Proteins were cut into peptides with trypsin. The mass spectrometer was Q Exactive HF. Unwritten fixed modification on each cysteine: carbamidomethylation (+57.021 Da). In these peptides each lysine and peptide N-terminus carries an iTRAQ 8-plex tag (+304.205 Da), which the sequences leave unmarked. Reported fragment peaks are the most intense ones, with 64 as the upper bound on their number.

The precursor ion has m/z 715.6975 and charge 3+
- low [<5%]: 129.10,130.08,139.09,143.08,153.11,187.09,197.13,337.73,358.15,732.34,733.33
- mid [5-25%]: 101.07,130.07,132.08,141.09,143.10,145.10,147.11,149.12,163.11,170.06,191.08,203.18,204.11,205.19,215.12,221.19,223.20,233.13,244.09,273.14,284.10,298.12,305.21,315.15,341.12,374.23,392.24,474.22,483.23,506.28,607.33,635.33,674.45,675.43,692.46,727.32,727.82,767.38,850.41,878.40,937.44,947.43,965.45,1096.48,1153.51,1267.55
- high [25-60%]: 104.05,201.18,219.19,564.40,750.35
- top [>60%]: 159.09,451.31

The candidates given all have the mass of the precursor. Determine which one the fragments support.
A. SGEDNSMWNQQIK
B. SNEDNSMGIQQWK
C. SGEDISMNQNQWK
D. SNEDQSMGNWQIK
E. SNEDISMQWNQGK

Choose D, SNEDQSMGNWQIK. Matches (b and y ions) = 4 for A, 5 for B, 2 for C, 12 for D and 5 for E.

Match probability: 0.99
Ion assignments:
W immonium: 159.09
y1: 451.31
b4: 750.35
y2: 564.40
M immonium: 104.05
b6: 965.45
b5: 878.40
b3: 635.33
b6-H2O: 947.43
y3-NH3: 675.43
b2: 506.28
b1: 392.24
whole tag: 305.21
Q immonium: 101.07
b9: 1267.55
y3: 692.46
a6: 937.44
int WQ: 315.15
a3: 607.33
y3-H2O: 674.45
b8: 1153.51
int NE: 244.09
a5: 850.41
b7: 1096.48
b4-H2O: 732.34
b4-NH3: 733.33
int GNW: 358.15